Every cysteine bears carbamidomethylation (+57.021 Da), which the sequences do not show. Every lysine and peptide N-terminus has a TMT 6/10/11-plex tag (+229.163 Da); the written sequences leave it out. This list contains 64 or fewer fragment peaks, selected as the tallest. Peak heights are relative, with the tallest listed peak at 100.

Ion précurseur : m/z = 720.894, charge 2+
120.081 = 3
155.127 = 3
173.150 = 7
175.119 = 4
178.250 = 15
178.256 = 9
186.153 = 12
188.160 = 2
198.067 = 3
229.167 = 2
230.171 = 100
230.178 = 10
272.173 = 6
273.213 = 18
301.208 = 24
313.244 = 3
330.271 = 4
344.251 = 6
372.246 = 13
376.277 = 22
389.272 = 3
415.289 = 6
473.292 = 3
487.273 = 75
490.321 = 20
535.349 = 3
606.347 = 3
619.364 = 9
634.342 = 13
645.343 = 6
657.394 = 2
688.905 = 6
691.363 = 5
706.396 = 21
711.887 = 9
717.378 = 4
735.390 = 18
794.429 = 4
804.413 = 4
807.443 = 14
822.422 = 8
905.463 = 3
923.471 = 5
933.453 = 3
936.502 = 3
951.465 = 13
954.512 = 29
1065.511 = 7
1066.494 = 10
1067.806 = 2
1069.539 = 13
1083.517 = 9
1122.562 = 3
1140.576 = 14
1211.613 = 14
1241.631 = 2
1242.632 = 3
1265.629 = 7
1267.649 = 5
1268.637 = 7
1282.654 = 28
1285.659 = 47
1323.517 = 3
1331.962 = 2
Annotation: 376.277 is y1, 490.321 is y2, 619.364 is y3, 706.396 is y4, 807.443 is y5, 954.512 is y6, 1069.539 is y7, 1140.576 is y8, 301.208 is b1, 372.246 is b2, 487.273 is b3, 634.342 is b4, 735.390 is b5, 822.422 is b6, 951.465 is b7, 1065.511 is b8, 473.292 is y2-NH3, 936.502 is y6-H2O, 1122.562 is y8-H2O, 717.378 is b5-H2O, 804.413 is b6-H2O, 933.453 is b7-H2O, 273.213 is a1, 344.251 is a2, 606.347 is a4, 794.429 is a6, 923.471 is a7, 711.887 is parent-H2O^2+, 120.081 is imm. F, 230.171 is intact tag
Candidate: AADFTSENK
Certainty: high, 99%
Lower-ranked matches: -
Elemental formula: C57[13C]8H103N13[15N]2O21
Theoretical neutral mass: 1439.7662 Da
Matched intensity: 66%
Bond coverage: 8 of 8
Species: Desulfitobacterium hafniense
Observed mass: 1439.773 Da

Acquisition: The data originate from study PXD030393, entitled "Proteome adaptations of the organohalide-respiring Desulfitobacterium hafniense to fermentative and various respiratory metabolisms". Sample species: Desulfitobacterium hafniense DCB-2. Experimental condition: strain: DCB-2; material: cells; extract: OFF-Gel peptide fraction; fraction: 01. For digestion, trypsin was used. Fragment spectra were generated by HCD and measured on Orbitrap Fusion Lumos.